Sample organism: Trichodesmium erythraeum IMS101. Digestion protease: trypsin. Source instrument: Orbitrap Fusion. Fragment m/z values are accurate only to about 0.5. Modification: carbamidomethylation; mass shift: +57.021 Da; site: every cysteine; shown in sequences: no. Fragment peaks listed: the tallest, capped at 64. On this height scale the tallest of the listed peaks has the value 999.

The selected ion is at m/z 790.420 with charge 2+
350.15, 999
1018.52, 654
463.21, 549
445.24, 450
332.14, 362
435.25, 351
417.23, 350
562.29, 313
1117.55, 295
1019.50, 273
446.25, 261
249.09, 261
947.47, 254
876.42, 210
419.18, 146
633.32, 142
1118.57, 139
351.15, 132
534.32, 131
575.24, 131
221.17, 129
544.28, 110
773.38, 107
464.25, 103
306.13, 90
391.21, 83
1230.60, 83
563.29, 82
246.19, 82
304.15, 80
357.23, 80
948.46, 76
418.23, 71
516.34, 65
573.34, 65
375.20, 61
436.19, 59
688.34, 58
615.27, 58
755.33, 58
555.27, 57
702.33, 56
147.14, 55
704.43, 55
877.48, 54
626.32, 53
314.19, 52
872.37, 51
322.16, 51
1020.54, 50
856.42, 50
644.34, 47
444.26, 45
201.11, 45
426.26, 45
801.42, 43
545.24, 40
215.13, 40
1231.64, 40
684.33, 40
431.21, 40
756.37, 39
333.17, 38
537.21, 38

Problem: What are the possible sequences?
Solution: (pyro)-QHTLVAASTLEAEVK
Match probability: 0.99
Not ruled out: none in contention

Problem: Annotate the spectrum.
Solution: 147.14 -> y1, 221.17 -> a2, 246.19 -> y2, 249.09 -> b2, 322.16 -> a3, 332.14 -> b3-18, 350.15 -> b3, 351.15 -> b3+i, 357.23 -> y3-18, 375.20 -> y3, 435.25 -> a4, 445.24 -> b4-18, 463.21 -> b4, 464.25 -> b4+i, 534.32 -> a5, 544.28 -> b5-18, 562.29 -> b5, 563.29 -> b5+i, 575.24 -> y5, 615.27 -> b6-18, 633.32 -> b6, 688.34 -> y6, 704.43 -> b7, 773.38 -> b8-18, 876.42 -> y8, 877.48 -> y8+i, 947.47 -> y9, 948.46 -> y9+i, 1018.52 -> y10, 1019.50 -> y10+i, 1117.55 -> y11, 1118.57 -> y11+i, 1230.60 -> y12, 1231.64 -> y12+i

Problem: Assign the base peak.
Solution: m/z 350.15 is assigned as b3, that is, the first 3 residues (QHT), charge 1+.

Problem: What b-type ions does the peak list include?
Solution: b2, b3, b4, b5, b6 and b7.

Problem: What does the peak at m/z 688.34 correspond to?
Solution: m/z 688.34 is y6: the last 6 residues (LEAEVK), charge 1+.

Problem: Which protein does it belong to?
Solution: Large ribosomal subunit protein uL18 (rplR, Q110C2), residues 48 to 62.